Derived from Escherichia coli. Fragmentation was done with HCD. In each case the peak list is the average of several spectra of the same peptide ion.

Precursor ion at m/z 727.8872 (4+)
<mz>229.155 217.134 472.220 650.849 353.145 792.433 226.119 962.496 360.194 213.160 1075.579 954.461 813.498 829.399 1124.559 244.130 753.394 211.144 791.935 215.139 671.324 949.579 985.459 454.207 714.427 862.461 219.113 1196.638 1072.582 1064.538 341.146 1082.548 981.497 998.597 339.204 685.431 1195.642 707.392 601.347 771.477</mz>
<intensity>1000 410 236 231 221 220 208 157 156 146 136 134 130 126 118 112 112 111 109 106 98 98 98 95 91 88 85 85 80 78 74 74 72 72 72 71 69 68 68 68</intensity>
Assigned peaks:
| m/z | ion |
|---|---|
| 685.431 | y7 |
| 813.498 | y8 +K |
| 998.597 | y10 +NA |
| 791.935 | y15²⁺ |
| 753.394 | b7 |
| 981.497 | b9 +LD |
| 1082.548 | b10 +T |
| 1195.642 | b11 +L |
| 229.155 | y2-NH3 |
| 226.119 | b4-NH3²⁺ |
| 1064.538 | b10-H2O |
| 341.146 | internal-PQD |
| 1196.638 | b11 iso1 |
Proposed peptides: {"E(pyro)RLSLGDLDTLMPQDMINAKPISAAVK": 0.90}
Modifications: cyclisation to pyroglutamate on E1
Molecular formula: C126H214N34O40S2
Theoretical neutral mass: 2907.5198 Da
Intensity explained: 37%
Backbone bonds with an ion: 8 of 26
From protein: DNA-directed RNA polymerase subunit beta (rpoB, P0A8V2)
Residues: 477-503
Order not fixed by the main ion series: E1-D7, L8-D9, P13-I17, N18-A19, P21-K27